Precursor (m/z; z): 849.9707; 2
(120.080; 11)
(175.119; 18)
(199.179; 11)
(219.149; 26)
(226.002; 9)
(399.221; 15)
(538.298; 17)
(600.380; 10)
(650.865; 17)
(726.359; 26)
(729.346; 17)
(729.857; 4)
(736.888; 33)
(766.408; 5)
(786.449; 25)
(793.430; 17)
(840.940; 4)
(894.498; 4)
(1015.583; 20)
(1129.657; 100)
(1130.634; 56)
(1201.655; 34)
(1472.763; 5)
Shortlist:
#1 ILGDVADTKADAAIAVR	99%
Theoretical neutral mass: 1697.9312 Da
Mass error: -2.6 ppm
Source protein: Amino acid ABC transporter, periplasmic binding protein (PP_3593, Q88GX4)
Observed mass: 1697.927 Da
Stretches of unproven order: G3-D4, T8-K9, A10-D11, A12-V16
Annotated peaks: 175.119 -> y1; 199.179 -> a2; 399.221 -> b4; 600.380 -> y6; 650.865 -> y13++; 736.888 -> y15++; 786.449 -> y8; 793.430 -> y16++; 1015.583 -> y10; 1130.634 -> y11; 1201.655 -> y12; 1472.763 -> y15

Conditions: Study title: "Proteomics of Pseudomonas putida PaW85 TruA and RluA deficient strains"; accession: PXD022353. The sample originates from Pseudomonas putida KT2440. Sample conditions: strain: PaW85 (KT2440 isogenic); material: whole cells; genotype: rluA deletion; medium: M9 glucose + casamino acids; time: mid-log phase. The digesting enzyme was trypsin. Acquired on LTQ Orbitrap XL.